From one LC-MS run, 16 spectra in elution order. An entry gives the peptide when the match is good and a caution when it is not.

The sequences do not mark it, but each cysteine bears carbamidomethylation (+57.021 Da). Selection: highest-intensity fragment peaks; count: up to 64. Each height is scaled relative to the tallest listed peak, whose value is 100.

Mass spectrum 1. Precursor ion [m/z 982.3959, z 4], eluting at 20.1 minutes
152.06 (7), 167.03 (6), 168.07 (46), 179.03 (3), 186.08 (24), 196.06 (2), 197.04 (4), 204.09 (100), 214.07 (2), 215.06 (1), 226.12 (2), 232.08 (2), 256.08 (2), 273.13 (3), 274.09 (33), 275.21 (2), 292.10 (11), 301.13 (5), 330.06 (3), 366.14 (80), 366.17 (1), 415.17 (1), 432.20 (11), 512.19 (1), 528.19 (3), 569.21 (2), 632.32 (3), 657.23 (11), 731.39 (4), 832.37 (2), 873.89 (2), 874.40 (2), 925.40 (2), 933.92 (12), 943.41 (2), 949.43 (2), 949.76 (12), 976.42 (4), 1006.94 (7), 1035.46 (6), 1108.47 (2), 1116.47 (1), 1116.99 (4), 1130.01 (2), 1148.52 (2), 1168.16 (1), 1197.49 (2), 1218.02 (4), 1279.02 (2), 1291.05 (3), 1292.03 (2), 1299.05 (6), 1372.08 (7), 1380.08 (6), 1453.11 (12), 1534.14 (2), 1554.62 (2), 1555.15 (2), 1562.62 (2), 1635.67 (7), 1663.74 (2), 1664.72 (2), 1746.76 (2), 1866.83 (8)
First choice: HYTN(HexNAc5Hex5Fuc1NeuAc1)SSQDVTVPCR
Estimated confidence: high, 90%
Molecular formula: C155H248N28O87S
Bonds covered: 4 of 13
Peak assignments:
| m/z | ion |
|---|---|
| 204.09 | HexNAc |
| 366.14 | HexHexNAc |
| 168.07 | HexNAc-2H2O |
| 274.09 | NeuAc-H2O |
| 186.08 | HexNAc-H2O |
| 933.92 | Y1++ |
| 657.23 | HexHexNAcNeuAc |
| 432.20 | y3+ |
| 292.10 | NeuAc |
| 1866.83 | Y1+ |
| 1006.94 | Y1+Fuc++ |
| 1035.46 | Y2++ |
| 301.13 | b2+ |
| 731.39 | y6+ |
| 273.13 | a2+ |
| 528.19 | Hex2HexNAc |
| 632.32 | y5+ |
| 1663.74 | Y0+ |
| 832.37 | Y0++ |
| 1108.47 | Y2+Fuc++ |
| 415.17 | y3-NH3+ |
| 512.19 | HexHexNAcFuc |

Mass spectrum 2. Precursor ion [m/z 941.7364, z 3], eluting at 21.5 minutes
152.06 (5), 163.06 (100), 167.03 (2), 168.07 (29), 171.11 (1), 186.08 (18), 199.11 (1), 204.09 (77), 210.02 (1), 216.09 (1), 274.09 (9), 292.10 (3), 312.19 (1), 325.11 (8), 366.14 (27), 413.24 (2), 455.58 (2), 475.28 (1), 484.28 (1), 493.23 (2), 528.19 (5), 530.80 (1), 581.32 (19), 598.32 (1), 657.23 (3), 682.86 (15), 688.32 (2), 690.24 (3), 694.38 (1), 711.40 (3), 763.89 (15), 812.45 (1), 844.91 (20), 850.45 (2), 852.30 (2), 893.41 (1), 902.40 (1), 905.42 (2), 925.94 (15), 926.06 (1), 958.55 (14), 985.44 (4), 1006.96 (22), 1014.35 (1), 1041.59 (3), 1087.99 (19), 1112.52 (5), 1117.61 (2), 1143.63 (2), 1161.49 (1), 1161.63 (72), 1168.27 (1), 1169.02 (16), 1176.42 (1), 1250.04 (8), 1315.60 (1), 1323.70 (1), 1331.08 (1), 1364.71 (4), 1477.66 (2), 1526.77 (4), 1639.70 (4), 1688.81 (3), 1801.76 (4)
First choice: TPLTANITK with an N-glycan of about 1865 Da, composition not settled
Estimated confidence: high, 90%
Peak assignments:
| m/z | ion |
|---|---|
| 204.09 | HexNAc |
| 1161.63 | Y1+ |
| 168.07 | HexNAc-2H2O |
| 366.14 | HexHexNAc |
| 844.91 | Y4++ |
| 581.32 | Y1++ |
| 186.08 | HexNAc-H2O |
| 925.94 | Y5++ |
| 682.86 | Y2++ |
| 763.89 | Y3++ |
| 958.55 | Y0+ |
| 528.19 | Hex2HexNAc |
| 1364.71 | Y2+ |
| 1526.77 | Y3+ |
| 711.40 | b7+ |
| 1688.81 | Y4+ |
| 455.58 | Y2+++ |
| 413.24 | b4+ |
| 598.32 | b6+ |
| 312.19 | b3+ |
| 171.11 | a2+ |
| 694.38 | b7-NH3+ |
| 199.11 | b2+ |
| 475.28 | y4+ |
| 812.45 | b8+ |
| 484.28 | b5+ |

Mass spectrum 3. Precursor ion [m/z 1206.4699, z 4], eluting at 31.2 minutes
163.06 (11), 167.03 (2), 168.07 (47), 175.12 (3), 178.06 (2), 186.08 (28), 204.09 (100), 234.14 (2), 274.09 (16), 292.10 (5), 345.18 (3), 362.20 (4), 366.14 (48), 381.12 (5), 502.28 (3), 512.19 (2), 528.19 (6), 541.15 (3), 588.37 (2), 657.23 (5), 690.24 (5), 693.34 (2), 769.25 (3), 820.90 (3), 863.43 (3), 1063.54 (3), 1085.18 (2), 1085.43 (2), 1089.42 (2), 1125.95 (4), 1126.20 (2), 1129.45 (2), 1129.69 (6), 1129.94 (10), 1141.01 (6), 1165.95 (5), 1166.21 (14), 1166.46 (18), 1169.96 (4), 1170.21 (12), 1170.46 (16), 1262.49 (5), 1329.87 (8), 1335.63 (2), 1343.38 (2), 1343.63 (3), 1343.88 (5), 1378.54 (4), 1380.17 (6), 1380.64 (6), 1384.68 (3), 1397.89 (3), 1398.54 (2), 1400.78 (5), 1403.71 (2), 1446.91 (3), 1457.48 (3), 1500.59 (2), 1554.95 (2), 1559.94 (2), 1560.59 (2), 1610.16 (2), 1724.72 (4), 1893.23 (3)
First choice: YGCCPMPNATCCSDHLHCCPQDTVCDLIQSK with an N-glycan of about 1038 Da, composition not settled
Estimated confidence: high, 90%
Peak assignments:
| m/z | ion |
|---|---|
| 204.09 | HexNAc |
| 366.14 | HexHexNAc |
| 168.07 | HexNAc-2H2O |
| 186.08 | HexNAc-H2O |
| 1170.46 | Y5++++ 13C2 |
| 1170.21 | Y5++++ 13C |
| 1129.94 | Y4++++ 13C2 |
| 1329.87 | Y1+++ |
| 528.19 | Hex2HexNAc |
| 1129.69 | Y4++++ 13C |
| 381.12 | b3+ |
| 1378.54 | Y1+Fuc+++ |
| 1169.96 | Y5++++ |
| 362.20 | y3+ |
| 1063.54 | y9+ |
| 541.15 | b4+ |
| 769.25 | b6+ |
| 345.18 | y3-NH3+ |
| 863.43 | y7+ |
| 1129.45 | Y4++++ |
| 588.37 | y5+ |
| 512.19 | HexHexNAcFuc |
| 234.14 | y2+ |
| 693.34 | y12-H2O++ |

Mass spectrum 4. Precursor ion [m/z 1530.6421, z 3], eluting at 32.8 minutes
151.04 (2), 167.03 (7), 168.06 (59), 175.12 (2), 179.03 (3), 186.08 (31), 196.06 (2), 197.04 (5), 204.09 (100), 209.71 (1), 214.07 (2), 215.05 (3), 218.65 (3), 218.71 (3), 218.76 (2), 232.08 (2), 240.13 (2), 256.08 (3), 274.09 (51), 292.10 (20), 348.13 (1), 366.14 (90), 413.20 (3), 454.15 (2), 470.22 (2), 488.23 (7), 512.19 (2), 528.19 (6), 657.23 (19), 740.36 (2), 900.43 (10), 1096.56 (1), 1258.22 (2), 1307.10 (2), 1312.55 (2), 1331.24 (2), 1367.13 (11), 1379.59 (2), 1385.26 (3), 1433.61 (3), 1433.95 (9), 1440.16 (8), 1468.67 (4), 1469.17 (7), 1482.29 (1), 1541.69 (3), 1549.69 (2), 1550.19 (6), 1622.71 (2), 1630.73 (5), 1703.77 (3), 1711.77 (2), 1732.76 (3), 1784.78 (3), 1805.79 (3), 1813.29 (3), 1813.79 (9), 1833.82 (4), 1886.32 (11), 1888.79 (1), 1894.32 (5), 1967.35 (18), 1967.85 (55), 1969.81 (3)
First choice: not identified

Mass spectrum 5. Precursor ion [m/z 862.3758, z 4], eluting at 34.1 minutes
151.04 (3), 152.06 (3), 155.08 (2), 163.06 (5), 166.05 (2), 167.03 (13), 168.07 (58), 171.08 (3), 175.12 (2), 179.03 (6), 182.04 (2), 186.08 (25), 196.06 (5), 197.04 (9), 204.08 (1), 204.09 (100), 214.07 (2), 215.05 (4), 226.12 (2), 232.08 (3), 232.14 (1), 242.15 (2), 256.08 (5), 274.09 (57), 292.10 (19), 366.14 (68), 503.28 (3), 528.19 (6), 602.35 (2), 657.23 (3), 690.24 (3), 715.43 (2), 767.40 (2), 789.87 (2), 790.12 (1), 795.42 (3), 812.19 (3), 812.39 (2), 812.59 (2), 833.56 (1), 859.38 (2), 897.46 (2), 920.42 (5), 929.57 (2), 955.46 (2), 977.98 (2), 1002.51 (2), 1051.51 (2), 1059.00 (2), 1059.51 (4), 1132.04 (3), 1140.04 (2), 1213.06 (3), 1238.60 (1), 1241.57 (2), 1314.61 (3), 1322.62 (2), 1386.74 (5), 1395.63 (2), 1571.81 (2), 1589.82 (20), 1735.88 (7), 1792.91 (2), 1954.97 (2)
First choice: EVN(HexNAc4Hex5Fuc1NeuAc1)DTLLVNELK
Estimated confidence: high, 90%
Molecular formula: C139H232N20O79
Bonds covered: 4 of 11
Peak assignments:
| m/z | ion |
|---|---|
| 204.09 | HexNAc |
| 366.14 | HexHexNAc |
| 168.07 | HexNAc-2H2O |
| 274.09 | NeuAc-H2O |
| 186.08 | HexNAc-H2O |
| 1589.82 | Y1+ |
| 292.10 | NeuAc |
| 1735.88 | Y1+Fuc+ |
| 528.19 | Hex2HexNAc |
| 1386.74 | Y0+ |
| 1059.51 | Y4++ 13C |
| 503.28 | y4+ |
| 657.23 | HexHexNAcNeuAc |
| 795.42 | Y1++ |
| 929.57 | y8+ |
| 1140.04 | Y5++ |
| 602.35 | y5+ |
| 977.98 | Y3++ |
| 715.43 | y6+ |
| 1059.00 | Y4++ |
| 1954.97 | Y3+ |
| 1792.91 | Y2+ |
| 767.40 | b7-H2O+ |

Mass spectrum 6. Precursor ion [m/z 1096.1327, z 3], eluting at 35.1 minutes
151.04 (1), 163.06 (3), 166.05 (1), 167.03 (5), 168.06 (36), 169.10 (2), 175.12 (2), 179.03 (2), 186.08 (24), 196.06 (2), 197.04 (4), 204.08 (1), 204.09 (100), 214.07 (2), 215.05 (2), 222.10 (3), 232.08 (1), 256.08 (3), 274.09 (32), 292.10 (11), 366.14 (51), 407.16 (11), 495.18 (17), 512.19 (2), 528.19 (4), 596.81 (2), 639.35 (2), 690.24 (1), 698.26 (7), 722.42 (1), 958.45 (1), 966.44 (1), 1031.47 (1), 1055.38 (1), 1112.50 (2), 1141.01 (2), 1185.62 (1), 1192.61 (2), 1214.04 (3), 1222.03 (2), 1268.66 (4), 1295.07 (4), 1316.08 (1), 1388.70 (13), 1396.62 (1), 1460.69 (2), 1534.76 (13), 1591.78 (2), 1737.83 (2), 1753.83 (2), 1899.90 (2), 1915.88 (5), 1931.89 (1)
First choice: SYN(HexNAc5Hex4Fuc1NeuAc1)VTSVLFR
Estimated confidence: high, 90%
Molecular formula: C135H216N20O73
Bonds covered: 2 of 9
Peak assignments:
| m/z | ion |
|---|---|
| 204.09 | HexNAc |
| 366.14 | HexHexNAc |
| 168.06 | HexNAc-2H2O |
| 274.09 | NeuAc-H2O |
| 186.08 | HexNAc-H2O |
| 1388.70 | Y1+ |
| 1534.76 | Y1+Fuc+ |
| 292.10 | NeuAc |
| 1915.88 | Y4+ |
| 528.19 | Hex2HexNAc |
| 1737.83 | Y2+Fuc+ |
| 1591.78 | Y2+ |
| 1753.83 | Y3+ |
| 175.12 | y1+ |
| 512.19 | HexHexNAcFuc |
| 1185.62 | Y0+ |
| 958.45 | Y4++ |
| 722.42 | y6+ |

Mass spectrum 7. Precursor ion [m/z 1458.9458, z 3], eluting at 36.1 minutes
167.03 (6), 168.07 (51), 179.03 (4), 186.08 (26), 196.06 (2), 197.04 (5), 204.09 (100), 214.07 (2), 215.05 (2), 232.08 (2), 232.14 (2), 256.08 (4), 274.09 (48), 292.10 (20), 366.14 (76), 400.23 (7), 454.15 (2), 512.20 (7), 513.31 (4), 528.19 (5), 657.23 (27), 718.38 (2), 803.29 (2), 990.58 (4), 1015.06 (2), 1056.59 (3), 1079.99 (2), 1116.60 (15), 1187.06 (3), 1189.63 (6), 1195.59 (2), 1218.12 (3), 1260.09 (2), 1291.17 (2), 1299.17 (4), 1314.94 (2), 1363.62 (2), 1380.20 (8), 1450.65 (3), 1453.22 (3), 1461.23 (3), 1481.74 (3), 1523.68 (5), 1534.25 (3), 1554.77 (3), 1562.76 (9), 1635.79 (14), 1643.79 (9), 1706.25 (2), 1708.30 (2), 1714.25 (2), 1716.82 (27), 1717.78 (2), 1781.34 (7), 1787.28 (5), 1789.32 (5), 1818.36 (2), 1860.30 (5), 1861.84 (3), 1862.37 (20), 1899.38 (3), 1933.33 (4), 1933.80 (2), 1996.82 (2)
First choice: unassigned

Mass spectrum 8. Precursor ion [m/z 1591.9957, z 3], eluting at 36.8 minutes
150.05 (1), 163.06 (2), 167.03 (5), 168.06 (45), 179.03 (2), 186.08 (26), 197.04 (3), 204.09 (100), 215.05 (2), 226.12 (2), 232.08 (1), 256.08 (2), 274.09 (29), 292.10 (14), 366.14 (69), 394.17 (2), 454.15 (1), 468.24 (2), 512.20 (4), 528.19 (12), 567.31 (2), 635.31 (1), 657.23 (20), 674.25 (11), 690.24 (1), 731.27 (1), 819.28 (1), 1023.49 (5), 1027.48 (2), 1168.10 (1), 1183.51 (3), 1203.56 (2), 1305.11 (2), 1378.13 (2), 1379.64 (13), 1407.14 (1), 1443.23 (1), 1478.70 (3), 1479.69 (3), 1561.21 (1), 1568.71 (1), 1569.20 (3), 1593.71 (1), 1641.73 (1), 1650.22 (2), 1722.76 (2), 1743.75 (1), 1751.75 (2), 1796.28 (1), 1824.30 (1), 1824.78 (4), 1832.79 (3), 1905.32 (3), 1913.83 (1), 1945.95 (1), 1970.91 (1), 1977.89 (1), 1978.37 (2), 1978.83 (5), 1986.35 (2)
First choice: NVSCPQLEVPVCPSGFQLSCK plus an N-glycan near 2368 Da; its composition is open
Estimated confidence: high, 90%
Peak assignments:
| m/z | ion |
|---|---|
| 204.09 | HexNAc |
| 366.14 | HexHexNAc |
| 168.06 | HexNAc-2H2O |
| 274.09 | NeuAc-H2O |
| 186.08 | HexNAc-H2O |
| 657.23 | HexHexNAcNeuAc |
| 292.10 | NeuAc |
| 1379.64 | y12+ |
| 528.19 | Hex2HexNAc |
| 1023.49 | y9+ |
| 512.20 | HexHexNAcFuc |
| 1479.69 | y13+ 13C |
| 1183.51 | y10+ |
| 1478.70 | y13+ |
| 1027.48 | b9+ |
| 226.12 | PQ internal |
| 1305.11 | Y1++ |
| 1378.13 | Y1+Fuc++ |
| 468.24 | PQLE internal |
| 1203.56 | Y0++ |
| 394.17 | y3+ |
| 567.31 | PQLEV internal |
| 635.31 | y5+ |
| 1945.95 | y17+ |

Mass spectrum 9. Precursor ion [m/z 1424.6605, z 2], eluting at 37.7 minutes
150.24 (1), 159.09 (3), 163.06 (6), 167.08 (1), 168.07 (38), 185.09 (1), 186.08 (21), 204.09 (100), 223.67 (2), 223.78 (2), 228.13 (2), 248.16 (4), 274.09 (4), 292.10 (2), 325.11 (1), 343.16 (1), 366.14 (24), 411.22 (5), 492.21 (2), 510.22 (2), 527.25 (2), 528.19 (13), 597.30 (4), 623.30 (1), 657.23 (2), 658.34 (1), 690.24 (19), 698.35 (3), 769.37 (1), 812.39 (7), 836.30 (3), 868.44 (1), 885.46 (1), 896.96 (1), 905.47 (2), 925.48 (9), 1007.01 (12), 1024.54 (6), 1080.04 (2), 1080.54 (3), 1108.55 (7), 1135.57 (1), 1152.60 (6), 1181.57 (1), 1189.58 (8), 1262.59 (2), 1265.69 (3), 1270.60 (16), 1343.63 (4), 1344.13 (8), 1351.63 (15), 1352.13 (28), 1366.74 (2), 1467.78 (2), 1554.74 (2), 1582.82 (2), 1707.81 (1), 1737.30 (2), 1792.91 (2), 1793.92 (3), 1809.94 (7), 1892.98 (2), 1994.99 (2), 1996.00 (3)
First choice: LNDTTLQVLNTWYTK plus an N-glycan near 1038 Da; its composition is open
Estimated confidence: high, 90%
Peak assignments:
| m/z | ion |
|---|---|
| 204.09 | HexNAc |
| 168.07 | HexNAc-2H2O |
| 1352.13 | Y5++ 13C |
| 366.14 | HexHexNAc |
| 186.08 | HexNAc-H2O |
| 1270.60 | Y4++ |
| 1351.63 | Y5++ |
| 528.19 | Hex2HexNAc |
| 1007.01 | Y1++ |
| 925.48 | y7+ |
| 1189.58 | Y3++ |
| 1809.94 | Y0+ |
| 812.39 | y6+ |
| 1108.55 | Y2++ |
| 1152.60 | y9+ |
| 1024.54 | y8+ |
| 411.22 | y3+ |
| 248.16 | y2+ |
| 597.30 | y4+ |
| 698.35 | y5+ |
| 1265.69 | y10+ |
| 1080.54 | Y1+Fuc++ 13C |
| 159.09 | imm. W |
| 228.13 | b2+ |
| 1467.78 | y12+ |
| 1366.74 | y11+ |
| 527.25 | b5-H2O+ |
| 1582.82 | y13+ |
| 1080.04 | Y1+Fuc++ |
| 905.47 | Y0++ |
| 1181.57 | Y2+Fuc++ |
| 868.44 | b8-NH3+ |
| 1135.57 | y9-NH3+ |
| 658.34 | b6+ |
| 769.37 | b7-NH3+ |
| 885.46 | b8+ |
| 343.16 | b3+ |

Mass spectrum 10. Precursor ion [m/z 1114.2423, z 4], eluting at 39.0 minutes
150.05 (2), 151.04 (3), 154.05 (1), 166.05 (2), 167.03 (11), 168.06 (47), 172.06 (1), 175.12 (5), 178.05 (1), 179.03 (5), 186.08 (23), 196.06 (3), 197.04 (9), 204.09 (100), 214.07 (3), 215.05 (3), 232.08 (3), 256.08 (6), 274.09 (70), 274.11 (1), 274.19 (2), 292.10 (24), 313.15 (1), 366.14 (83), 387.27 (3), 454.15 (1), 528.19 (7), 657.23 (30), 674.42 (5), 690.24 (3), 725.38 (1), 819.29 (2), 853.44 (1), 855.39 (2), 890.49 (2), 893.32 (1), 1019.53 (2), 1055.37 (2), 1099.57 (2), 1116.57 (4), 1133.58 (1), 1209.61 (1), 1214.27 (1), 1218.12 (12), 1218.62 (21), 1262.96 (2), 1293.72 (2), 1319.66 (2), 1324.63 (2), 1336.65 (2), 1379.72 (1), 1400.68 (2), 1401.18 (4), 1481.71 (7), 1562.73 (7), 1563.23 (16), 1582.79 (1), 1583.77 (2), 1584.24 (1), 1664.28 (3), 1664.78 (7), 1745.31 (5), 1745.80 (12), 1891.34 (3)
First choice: LDAPTNLQFVNETDSTVLVR carrying about 2222 Da of N-glycan of unsettled composition
Estimated confidence: high, 90%
Peak assignments:
| m/z | ion |
|---|---|
| 204.09 | HexNAc |
| 366.14 | HexHexNAc |
| 274.09 | NeuAc-H2O |
| 168.06 | HexNAc-2H2O |
| 657.23 | HexHexNAcNeuAc |
| 292.10 | NeuAc |
| 186.08 | HexNAc-H2O |
| 1218.62 | Y1++ 13C |
| 1563.23 | Y5++ 13C |
| 1218.12 | Y1++ |
| 528.19 | Hex2HexNAc |
| 1481.71 | Y4++ |
| 1562.73 | Y5++ |
| 175.12 | y1+ |
| 674.42 | y6+ |
| 1401.18 | Y3++ 13C |
| 387.27 | y3+ |
| 890.49 | y8+ |
| 1400.68 | Y3++ |
| 1319.66 | Y2++ |
| 1099.57 | b10+ |
| 1019.53 | y9+ |
| 274.19 | y2+ |
| 725.38 | b7+ |
| 313.15 | PTN internal |
| 1379.72 | y12+ |
| 853.44 | b8+ |
| 1133.58 | y10+ |

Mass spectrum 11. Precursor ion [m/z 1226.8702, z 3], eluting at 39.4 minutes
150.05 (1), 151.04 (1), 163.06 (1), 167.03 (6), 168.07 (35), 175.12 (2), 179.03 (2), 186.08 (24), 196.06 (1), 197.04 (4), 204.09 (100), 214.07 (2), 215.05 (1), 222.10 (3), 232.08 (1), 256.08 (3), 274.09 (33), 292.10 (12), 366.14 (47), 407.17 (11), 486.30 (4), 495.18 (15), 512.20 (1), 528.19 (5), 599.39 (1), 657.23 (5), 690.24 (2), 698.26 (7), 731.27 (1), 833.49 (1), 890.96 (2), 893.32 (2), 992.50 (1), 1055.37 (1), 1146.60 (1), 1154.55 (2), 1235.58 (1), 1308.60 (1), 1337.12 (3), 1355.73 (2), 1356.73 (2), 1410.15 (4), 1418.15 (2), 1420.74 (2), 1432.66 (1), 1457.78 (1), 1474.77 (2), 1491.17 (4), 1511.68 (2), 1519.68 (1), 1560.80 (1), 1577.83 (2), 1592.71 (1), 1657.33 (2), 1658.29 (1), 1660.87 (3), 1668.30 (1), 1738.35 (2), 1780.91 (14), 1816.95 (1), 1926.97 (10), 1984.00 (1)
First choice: MIEN(HexNAc5Hex4Fuc1NeuAc1)GSLSFLPTLR
Estimated confidence: high, 90%
Molecular formula: C151H248N24O78S
Bonds covered: 4 of 13
Peak assignments:
| m/z | ion |
|---|---|
| 204.09 | HexNAc |
| 366.14 | HexHexNAc |
| 168.07 | HexNAc-2H2O |
| 274.09 | NeuAc-H2O |
| 186.08 | HexNAc-H2O |
| 1780.91 | Y1+ |
| 292.10 | NeuAc |
| 1926.97 | Y1+Fuc+ |
| 657.23 | HexHexNAcNeuAc |
| 528.19 | Hex2HexNAc |
| 486.30 | y4+ |
| 1577.83 | Y0+ |
| 175.12 | y1+ |
| 1154.55 | Y4++ |
| 890.96 | Y1++ |
| 833.49 | y7+ |
| 512.20 | HexHexNAcFuc |
| 1984.00 | Y2+ |
| 599.39 | y5+ |
| 992.50 | Y2++ |
| 1235.58 | Y5++ |

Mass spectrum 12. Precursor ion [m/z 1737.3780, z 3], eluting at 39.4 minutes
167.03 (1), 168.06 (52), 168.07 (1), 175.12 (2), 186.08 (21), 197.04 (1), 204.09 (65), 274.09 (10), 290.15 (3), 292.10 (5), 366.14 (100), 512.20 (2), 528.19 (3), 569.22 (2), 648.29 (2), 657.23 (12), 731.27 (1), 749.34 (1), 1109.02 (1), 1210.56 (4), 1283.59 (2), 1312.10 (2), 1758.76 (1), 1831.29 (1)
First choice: not identified

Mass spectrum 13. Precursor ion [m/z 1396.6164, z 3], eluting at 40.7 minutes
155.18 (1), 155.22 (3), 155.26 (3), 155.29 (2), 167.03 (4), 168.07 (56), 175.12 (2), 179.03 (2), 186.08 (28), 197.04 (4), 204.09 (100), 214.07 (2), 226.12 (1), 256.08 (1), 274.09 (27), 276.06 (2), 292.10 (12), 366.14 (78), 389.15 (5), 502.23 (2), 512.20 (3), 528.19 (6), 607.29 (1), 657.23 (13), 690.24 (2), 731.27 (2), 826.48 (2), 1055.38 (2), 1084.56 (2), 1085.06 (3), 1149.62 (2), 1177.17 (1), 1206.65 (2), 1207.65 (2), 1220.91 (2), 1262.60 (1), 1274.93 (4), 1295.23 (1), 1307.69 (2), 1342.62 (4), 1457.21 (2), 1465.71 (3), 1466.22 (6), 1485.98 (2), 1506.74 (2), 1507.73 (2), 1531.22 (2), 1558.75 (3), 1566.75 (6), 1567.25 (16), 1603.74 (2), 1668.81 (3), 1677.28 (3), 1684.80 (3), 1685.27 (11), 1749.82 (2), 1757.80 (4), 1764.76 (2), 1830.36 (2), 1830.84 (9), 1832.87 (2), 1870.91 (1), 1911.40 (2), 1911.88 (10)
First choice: no reliable match

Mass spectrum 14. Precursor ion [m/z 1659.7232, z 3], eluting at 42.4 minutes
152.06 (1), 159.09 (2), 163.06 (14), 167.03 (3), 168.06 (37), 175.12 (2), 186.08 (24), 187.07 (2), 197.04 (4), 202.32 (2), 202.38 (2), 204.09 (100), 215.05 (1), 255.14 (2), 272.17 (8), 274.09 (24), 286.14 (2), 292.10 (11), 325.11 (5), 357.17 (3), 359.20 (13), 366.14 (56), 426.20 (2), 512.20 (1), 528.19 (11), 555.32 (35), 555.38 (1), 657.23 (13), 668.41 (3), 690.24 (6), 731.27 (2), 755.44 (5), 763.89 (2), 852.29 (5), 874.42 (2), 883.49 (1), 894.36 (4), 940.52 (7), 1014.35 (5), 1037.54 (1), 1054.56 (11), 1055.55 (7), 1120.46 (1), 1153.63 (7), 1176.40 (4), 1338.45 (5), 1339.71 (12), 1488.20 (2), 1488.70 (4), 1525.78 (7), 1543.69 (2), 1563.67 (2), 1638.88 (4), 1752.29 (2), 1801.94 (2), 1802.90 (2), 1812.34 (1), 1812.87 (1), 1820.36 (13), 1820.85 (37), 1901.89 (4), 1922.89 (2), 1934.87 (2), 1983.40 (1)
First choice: not identified

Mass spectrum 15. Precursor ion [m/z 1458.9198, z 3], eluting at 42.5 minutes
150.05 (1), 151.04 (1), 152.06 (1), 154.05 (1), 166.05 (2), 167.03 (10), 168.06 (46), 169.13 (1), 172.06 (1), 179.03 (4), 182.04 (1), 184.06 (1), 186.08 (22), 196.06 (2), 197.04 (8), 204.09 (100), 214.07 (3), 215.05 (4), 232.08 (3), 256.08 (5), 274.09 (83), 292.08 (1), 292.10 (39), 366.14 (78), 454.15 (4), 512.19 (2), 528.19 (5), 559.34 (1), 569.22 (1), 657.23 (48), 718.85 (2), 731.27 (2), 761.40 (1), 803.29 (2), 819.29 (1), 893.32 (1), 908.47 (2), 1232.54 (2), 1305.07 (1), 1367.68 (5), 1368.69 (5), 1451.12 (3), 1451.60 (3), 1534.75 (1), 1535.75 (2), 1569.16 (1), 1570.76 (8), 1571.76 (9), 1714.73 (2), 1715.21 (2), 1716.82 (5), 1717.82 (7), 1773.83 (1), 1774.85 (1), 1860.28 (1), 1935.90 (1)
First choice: N(HexNAc5Hex6Fuc1NeuAc3)MTLFSDLVAEK
Estimated confidence: high, 90%
Molecular formula: C175H284N22O103S
Bonds covered: 3 of 11
Peak assignments:
| m/z | ion |
|---|---|
| 204.09 | HexNAc |
| 274.09 | NeuAc-H2O |
| 366.14 | HexHexNAc |
| 657.23 | HexHexNAcNeuAc |
| 168.06 | HexNAc-2H2O |
| 292.10 | NeuAc |
| 186.08 | HexNAc-H2O |
| 1571.76 | Y1+ 13C |
| 1570.76 | Y1+ |
| 1717.82 | Y1+Fuc+ 13C |
| 1716.82 | Y1+Fuc+ |
| 1368.69 | Y0+ 13C |
| 528.19 | Hex2HexNAc |
| 1367.68 | Y0+ |
| 512.19 | HexHexNAcFuc |
| 908.47 | y8+ |
| 559.34 | y5+ |
| 1774.85 | Y2+ 13C |
| 1935.90 | Y3+ |
| 761.40 | y7+ |
| 1773.83 | Y2+ |

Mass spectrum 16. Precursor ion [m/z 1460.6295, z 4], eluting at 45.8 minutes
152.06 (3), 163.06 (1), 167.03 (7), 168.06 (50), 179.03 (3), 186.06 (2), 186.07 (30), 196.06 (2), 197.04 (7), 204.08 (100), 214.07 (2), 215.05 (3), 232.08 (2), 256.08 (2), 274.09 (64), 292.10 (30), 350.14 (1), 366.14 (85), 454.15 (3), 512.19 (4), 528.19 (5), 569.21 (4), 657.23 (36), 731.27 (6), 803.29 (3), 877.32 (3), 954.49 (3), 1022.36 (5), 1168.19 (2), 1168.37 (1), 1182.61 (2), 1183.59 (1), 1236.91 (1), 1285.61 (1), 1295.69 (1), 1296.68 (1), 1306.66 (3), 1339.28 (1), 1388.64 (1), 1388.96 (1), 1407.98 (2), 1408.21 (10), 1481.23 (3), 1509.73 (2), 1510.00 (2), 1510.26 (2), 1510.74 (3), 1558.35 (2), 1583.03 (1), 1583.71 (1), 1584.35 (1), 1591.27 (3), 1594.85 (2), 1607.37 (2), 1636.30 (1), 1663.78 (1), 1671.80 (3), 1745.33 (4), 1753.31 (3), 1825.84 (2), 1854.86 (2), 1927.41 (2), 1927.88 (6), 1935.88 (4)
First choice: unassigned

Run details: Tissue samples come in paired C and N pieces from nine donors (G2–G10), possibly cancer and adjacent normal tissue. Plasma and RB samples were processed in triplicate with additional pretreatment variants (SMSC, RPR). Proteins digested either in solution (ISD) or by protein aggregation capture (PAC); optional plasma pretreatments coded SMSC and RPR; LC-MS/MS proteomics. Digestion enzyme: trypsin. The peptide ions were fragmented by HCD.